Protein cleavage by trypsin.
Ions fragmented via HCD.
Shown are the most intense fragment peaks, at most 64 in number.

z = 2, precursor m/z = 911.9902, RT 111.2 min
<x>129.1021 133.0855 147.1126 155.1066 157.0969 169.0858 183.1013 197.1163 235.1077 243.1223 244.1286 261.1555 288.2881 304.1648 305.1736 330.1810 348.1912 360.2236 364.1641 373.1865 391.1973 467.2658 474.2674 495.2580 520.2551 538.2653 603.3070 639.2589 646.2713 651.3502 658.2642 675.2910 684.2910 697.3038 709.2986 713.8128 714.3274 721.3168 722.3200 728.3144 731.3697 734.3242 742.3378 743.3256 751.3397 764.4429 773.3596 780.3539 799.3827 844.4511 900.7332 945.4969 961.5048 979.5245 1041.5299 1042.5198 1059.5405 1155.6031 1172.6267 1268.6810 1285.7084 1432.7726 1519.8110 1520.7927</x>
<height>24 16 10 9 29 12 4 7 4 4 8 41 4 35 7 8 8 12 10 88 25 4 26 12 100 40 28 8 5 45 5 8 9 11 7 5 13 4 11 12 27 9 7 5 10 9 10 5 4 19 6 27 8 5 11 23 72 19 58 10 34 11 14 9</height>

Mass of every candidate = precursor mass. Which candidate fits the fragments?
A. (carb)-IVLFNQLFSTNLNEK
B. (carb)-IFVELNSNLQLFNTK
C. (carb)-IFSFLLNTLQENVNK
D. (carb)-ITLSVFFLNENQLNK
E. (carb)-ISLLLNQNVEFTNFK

C, peptide (carb)-IFSFLLNTLQENVNK. Ion matches (b and y): 2 for A, 4 for B, 19 for C, 3 for D and 3 for E.

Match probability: 0.99
Explained peaks: 520.2551 (b_4-H2O); 373.1865 (b_3-H2O); 1059.5405 (y_9); 1172.6267 (y_10); 651.3502 (b_5); 261.1555 (y_2); 538.2653 (b_4); 304.1648 (b_2); 1285.7084 (y_11); 157.0969 (b_1); 603.3070 (y_5); 945.4969 (y_8); 731.3697 (y_6); 474.2674 (y_4); 391.1973 (b_3); 129.1021 (a_1); 1042.5198 (y_9-NH3); 844.4511 (y_7); 1155.6031 (y_10-NH3); 1519.8110 (y_13); 495.2580 (internal FSFL); 360.2236 (y_3); 1432.7726 (y_12); 1041.5299 (y_9-H2O); 147.1126 (y_1); 1268.6810 (y_11-NH3); 244.1286 (y_2-NH3); 330.1810 (internal SFL-H2O); 961.5048 (b_8-H2O); 348.1912 (internal SFL); 979.5245 (b_8); 235.1077 (internal FS)